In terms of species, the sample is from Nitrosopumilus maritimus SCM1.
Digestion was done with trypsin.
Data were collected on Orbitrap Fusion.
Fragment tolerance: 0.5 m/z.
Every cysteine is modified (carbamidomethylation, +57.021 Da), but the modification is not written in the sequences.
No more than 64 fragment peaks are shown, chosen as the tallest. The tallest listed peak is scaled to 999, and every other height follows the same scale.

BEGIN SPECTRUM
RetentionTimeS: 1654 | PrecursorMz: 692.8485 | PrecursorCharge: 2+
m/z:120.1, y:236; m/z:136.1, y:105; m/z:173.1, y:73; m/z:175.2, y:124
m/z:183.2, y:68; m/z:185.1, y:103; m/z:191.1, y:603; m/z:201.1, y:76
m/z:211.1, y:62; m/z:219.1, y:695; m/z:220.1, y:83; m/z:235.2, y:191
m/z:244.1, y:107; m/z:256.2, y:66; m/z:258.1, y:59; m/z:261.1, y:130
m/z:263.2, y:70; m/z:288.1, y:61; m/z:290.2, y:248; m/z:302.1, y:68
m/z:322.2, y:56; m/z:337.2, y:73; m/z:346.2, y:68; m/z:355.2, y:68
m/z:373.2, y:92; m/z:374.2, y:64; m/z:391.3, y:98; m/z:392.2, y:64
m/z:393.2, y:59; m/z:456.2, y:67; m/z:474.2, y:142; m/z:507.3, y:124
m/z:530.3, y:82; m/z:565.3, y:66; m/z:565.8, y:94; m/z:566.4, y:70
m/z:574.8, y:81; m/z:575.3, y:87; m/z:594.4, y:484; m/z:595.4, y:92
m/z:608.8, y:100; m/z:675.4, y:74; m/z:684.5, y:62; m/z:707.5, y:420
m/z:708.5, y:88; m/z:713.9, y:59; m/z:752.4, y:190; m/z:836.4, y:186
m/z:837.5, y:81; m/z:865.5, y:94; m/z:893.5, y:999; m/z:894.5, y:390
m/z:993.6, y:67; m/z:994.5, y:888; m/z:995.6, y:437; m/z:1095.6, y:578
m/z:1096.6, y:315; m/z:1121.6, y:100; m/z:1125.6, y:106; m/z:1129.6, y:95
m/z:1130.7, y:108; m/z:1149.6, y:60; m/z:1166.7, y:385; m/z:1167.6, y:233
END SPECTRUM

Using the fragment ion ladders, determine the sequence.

For precursor m/z 692.8485 and charge 2+: neutral mass 1383.682 Da.

From the C-terminus, the y series, with water plus one proton (19.018) as its origin:
y1 175.2: +156.2 = R
y2 322.2: +147.0 = F
y3 393.2: +71.0 = A
y4 507.3: +114.1 = N
y5 594.4: +87.1 = S
y6 707.5: +113.1 = L/I
y7 836.4: +128.9 = E
y8 893.5: +57.1 = G
y9 994.5: +101.0 = T
y10 1095.6: +101.1 = T
y11 1166.7: +71.1 = A
From the final y ion to the full peptide (MH+): 218.0 = perhaps A + F, or A + M(+15.99), or M + S (order unknown)

Reading the b ions from the N-terminus, with a proton (1.007) as the start:
b2 219.1: +218.1 = perhaps A + F, or A + M(+15.99), or M + S (order unknown)
b3 290.2: +71.1 = A
b4 391.3: +101.1 = T

Putting the steps together: [218.1 Da]ATTGELSNAFR. This is not a full sequence. Read L as L or I.

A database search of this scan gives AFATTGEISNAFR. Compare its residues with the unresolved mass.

AF weighs 218.106, for the gap of 218.1.
Total: 1383.678 Da calculated, 1383.682 Da from the precursor.

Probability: 0.99
Peak assignments: 120.1 -> immonium F, 175.2 -> y1, 191.1 -> a2, 201.1 -> b2-H2O, 219.1 -> b2, 290.2 -> b3, 322.2 -> y2, 373.2 -> b4-H2O, 391.3 -> b4, 393.2 -> y3, 474.2 -> b5-H2O, 507.3 -> y4, 574.8 -> y11-H2O^2, 594.4 -> y5, 595.4 -> y5 M+1, 707.5 -> y6, 708.5 -> y6 M+1, 836.4 -> y7, 837.5 -> y7 M+1, 893.5 -> y8, 894.5 -> y8 M+1, 994.5 -> y9, 995.6 -> y9 M+1, 1095.6 -> y10, 1096.6 -> y10 M+1, 1149.6 -> y11-NH3, 1166.7 -> y11, 1167.6 -> y11 M+1